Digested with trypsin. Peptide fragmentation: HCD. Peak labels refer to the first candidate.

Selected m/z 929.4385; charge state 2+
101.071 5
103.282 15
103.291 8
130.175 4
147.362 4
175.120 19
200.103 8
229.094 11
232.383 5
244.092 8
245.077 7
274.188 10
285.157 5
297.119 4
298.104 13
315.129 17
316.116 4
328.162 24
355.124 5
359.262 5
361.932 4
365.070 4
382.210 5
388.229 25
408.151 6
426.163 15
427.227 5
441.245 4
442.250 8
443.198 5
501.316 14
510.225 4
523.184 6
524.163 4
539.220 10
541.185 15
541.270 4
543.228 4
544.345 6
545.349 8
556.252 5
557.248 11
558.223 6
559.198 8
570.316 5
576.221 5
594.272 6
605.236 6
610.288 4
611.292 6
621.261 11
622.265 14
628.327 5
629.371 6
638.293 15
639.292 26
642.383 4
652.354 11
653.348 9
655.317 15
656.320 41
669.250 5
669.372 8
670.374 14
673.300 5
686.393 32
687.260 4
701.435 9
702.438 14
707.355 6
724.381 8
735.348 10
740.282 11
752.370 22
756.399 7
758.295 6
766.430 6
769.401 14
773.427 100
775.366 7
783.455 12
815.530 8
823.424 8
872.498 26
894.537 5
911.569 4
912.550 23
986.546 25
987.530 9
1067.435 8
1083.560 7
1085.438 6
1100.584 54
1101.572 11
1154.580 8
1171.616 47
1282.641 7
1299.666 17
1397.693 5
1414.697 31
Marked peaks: 101.071 is imm Q, 175.120 is y1, 200.103 is internal AQ, 229.094 is internal NN, 244.092 is internal QD, 245.077 is b2, 274.188 is y2, 298.104 is b3-H2O, 315.129 is internal DAQ, 316.116 is b3, 328.162 is internal NNV, 388.229 is y3, 426.163 is b4-H2O, 501.316 is y4, 541.185 is b5-H2O, 559.198 is b5, 629.371 is y5, 669.250 is b6-H2O, 669.372 is y6-NH3, 686.393 is y6, 687.260 is b6, 740.282 is b7-H2O, 756.399 is y7-NH3, 758.295 is b7, 773.427 is y7, 872.498 is y8, 986.546 is y9, 1067.435 is b10-H2O, 1083.560 is y10-NH3, 1085.438 is b10, 1100.584 is y10, 1154.580 is y11-NH3, 1171.616 is y11, 1282.641 is y12-NH3, 1299.666 is y12, 1397.693 is y13-NH3, 1414.697 is y13
Rank 1: EDAQDQANNVSGQINVR (almost certain, 99%)
Modifications: none
Monoisotopic mass: 1856.8613 Da
Precursor mass error: +0.6 ppm
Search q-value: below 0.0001
Neutral mass: 1856.862 Da